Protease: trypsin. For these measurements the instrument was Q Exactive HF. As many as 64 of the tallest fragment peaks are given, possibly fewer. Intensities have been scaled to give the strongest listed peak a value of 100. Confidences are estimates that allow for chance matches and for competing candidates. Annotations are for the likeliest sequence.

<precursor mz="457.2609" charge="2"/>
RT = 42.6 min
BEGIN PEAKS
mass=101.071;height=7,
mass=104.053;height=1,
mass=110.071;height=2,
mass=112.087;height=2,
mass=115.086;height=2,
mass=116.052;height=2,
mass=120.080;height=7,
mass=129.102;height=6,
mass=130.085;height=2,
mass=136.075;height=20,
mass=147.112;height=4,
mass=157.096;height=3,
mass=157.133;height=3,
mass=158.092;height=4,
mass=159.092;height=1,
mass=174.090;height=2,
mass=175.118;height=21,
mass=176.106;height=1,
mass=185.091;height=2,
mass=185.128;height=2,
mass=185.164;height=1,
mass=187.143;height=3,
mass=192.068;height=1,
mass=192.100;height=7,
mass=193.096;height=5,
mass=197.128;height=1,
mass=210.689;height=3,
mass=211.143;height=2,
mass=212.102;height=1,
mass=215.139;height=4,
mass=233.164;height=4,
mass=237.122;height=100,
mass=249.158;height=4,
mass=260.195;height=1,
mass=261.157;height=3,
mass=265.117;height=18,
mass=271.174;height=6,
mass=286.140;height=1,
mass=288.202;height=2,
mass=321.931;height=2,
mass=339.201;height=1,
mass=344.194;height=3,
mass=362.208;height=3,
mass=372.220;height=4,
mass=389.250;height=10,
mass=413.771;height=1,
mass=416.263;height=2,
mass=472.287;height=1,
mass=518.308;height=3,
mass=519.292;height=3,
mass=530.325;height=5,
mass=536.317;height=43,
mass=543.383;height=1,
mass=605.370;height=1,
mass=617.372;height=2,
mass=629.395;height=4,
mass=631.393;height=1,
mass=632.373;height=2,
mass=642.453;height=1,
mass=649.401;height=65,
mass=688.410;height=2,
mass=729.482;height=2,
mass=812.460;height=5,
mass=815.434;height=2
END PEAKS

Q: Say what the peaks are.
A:
ion	m/z
y1 +R	175.12
y2 +L	288.20
y3 +T	389.25
y4 +F	536.32
y5 +I	649.40
y6 +Y	812.46
b2 +TY	265.12
y1-NH3	158.09
y2-NH3	271.17
y3-NH3	372.22
y4-H2O	518.31
y4-NH3	519.29
y5-H2O	631.39
y5-NH3	632.37
a2	237.12
int(TL-CO)	187.14
int(TL-H2O)	197.13
int(TL)	215.14
int(IF-CO)	233.16
int(IF)	261.16
int(IFT-H2O)	344.19
int(IFT)	362.21
immonium R-NH3	112.09
immonium F	120.08
immonium Y	136.08

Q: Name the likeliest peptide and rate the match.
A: TYIFTLR
Certainty: high, 99%